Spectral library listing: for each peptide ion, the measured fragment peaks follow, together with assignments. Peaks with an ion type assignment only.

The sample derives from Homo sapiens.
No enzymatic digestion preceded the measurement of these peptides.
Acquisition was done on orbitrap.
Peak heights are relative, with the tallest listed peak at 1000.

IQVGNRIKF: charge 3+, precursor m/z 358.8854
BEGIN PEAKS
- 120.081	972 <imm F>
- 225.123	49 <b(2)-17>
- 242.150	60 <b(2)>
- 294.182	73 <y(2)>
- 328.172	125 <internal GNR>
- 427.241	91 <internal VGNR>
- 441.256	43 <internal GNRI>
- 512.329	71 <internal NRIK>
- 651.356	72 <b(6)-17>
- 668.382	89 <b(6)>
- 677.409	89 <y(5)>
- 717.403	95 <y(6)-17>
- 734.430	1000 <y(6)>
- 833.500	85 <y(7)>
END PEAKS
Match probability: 0.99

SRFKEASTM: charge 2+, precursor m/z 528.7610
BEGIN PEAKS
- 112.087	231 <imm R-17>
- 120.081	403 <imm F>
- 150.058	1000 <y(1)>
- 227.114	457 <b(2)-17>
- 244.140	335 <b(2)>
- 251.106	617 <y(2)>
- 315.672	370 <b(5)-18^2>
- 324.676	215 <b(5)^2>
- 360.195	423 <b(6)^2>
- 519.308	501 <b(4)>
- 620.351	272 <a(5)>
- 648.346	946 <b(5)>
- 691.388	407 <a(6)>
- 719.384	792 <b(6)>
- 778.420	403 <a(7)>
- 788.404	556 <b(7)-18>
- 806.416	581 <b(7)>
END PEAKS
Match probability: 0.99